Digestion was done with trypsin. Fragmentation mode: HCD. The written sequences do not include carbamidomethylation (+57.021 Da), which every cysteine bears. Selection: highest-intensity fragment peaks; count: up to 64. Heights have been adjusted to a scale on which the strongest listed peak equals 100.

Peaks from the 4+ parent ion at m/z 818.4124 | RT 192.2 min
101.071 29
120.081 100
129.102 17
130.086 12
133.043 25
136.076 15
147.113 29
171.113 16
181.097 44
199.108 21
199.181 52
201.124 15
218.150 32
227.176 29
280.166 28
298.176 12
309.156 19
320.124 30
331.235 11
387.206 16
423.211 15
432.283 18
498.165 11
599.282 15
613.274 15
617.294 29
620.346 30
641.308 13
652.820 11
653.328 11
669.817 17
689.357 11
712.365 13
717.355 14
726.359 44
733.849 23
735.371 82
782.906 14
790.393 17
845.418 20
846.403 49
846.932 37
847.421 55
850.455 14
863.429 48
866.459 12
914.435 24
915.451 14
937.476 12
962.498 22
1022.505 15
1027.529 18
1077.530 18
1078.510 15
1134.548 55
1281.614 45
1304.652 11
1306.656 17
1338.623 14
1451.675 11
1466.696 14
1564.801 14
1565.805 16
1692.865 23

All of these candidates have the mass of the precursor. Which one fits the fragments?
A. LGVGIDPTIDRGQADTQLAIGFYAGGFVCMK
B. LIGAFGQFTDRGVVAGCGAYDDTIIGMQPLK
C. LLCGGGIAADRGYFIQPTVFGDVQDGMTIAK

C.

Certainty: near certain
Labelled peaks:
147.113 → y1
218.150 → y2
331.235 → y3
432.283 → y4
620.346 → y6
735.371 → y7
863.429 → y8
962.498 → y9
1077.530 → y10
1134.548 → y11
1281.614 → y12
641.308 → y12 2+
227.176 → b2
387.206 → b3
1304.652 → b13
652.820 → b13 2+
726.359 → b14 2+
1564.801 → b15
782.906 → b15 2+
1692.865 → b16
846.932 → b16 2+
129.102 → y1-H2O
130.086 → y1-NH3
201.124 → y2-NH3
717.355 → y7-H2O
845.418 → y8-H2O
846.403 → y8-NH3
423.211 → y8-H2O 2+
937.476 → b18-NH3 2+
199.181 → a2
171.113 → internal GI
181.097 → internal PT-H2O
199.108 → internal PT
280.166 → internal PTV-H2O
298.176 → internal PTV
320.124 → internal FGD
617.294 → internal PTVFGD
101.071 → Q immonium
120.081 → F immonium
133.043 → C(cam) immonium
136.076 → Y immonium
1565.805 → b15 isotope